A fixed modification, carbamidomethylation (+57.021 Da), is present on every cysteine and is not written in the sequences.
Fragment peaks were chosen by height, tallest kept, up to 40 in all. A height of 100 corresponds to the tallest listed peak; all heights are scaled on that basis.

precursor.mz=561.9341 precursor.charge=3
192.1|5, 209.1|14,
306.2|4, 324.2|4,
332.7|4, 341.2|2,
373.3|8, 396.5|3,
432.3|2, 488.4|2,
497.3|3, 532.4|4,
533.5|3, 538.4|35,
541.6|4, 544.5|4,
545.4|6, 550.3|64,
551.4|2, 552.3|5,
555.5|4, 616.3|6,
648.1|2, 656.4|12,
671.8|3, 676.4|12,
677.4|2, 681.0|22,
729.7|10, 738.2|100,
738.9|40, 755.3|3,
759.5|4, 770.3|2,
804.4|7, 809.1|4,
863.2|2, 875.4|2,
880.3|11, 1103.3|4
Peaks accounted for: y3 +VVR = 373.3 | y4 +D = 488.4 | y5 +G = 545.4 | y6 +M = 676.4 | y7 +K = 804.4 | y8 +A = 875.4 | y11²⁺ +NNQ = 616.3 | y12²⁺ +E = 681.0 | y13²⁺ +D = 738.2 | y14³⁺ +H = 538.4 | b2 +AH = 209.1 | b3 +D = 324.2 | b7 = 809.1 | b8 +A = 880.3 | b12²⁺ = 656.4 | b14²⁺ +VV = 755.3 | y12-H2O²⁺ = 671.8 | b3-H2O = 306.2 | y10-H2O²⁺ or b5-NH3 = 550.3 | y13-H2O²⁺ or y13-NH3²⁺ = 729.7 | y6 13C = 677.4
Suggested sequence: AHDENNQAKMGDVVR - 99%
Mods: none
Molecular formula: C67H110N24O25S
Mass error: +0.6 ppm
Bonds covered: 11 of 14
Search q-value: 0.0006
Source protein: Small ribosomal subunit protein uS17 (rpsQ, A0A2T5IP95)
Location: 49-63
Observed mass: 1682.780 Da
Stretches of unproven order: N5-Q7

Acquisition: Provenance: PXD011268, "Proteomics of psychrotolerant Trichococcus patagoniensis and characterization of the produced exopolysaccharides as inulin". The sample comes from Trichococcus patagoniensis. Sample conditions: strain: DSM 18806T; material: cells; treatment: growth at 0 °C; extract: French press lysate, in-gel tryptic digest; fraction: gel slice d. Cleavage enzyme: trypsin. The peptide ions were fragmented by CID; the mass spectrometer was LTQ Orbitrap. Fragment m/z values are accurate only to about 0.5.